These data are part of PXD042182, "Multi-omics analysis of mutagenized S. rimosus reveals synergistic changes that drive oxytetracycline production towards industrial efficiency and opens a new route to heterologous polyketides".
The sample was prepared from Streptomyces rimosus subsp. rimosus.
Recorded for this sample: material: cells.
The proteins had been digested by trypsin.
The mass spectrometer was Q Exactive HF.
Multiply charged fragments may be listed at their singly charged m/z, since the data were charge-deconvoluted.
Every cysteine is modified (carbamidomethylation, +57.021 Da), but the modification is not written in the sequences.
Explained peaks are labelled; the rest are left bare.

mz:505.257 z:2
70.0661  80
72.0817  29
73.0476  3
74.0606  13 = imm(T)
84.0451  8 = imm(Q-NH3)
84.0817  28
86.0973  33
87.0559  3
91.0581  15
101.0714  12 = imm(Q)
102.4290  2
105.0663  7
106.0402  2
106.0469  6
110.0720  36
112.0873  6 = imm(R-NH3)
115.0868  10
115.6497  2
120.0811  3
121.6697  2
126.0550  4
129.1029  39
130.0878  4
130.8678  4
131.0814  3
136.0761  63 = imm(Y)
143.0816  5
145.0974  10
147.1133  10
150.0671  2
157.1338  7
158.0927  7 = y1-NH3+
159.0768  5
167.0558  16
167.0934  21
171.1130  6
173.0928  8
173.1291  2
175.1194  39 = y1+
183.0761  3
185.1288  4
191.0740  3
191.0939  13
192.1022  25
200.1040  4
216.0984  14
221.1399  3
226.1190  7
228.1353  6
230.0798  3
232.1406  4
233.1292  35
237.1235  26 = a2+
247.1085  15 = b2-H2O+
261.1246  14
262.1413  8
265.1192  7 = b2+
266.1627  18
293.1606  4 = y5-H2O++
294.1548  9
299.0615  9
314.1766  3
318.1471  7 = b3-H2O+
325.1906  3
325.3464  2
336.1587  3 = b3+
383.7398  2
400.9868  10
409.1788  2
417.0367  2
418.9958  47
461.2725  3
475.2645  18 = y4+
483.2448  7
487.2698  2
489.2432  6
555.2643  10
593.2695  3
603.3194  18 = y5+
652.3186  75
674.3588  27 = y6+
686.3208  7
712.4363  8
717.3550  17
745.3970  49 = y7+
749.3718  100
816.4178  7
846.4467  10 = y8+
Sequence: YTAAQAQTR - 99%
Molecular formula: C42H68N14O15
Calculated monoisotopic mass: 1008.4989 Da
Bond coverage: 6 of 8
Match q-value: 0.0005
From protein: PspA/IM30 family protein (SRIMR7_30185, A0ABY3ZD84)
Termini: one end was not made by the enzyme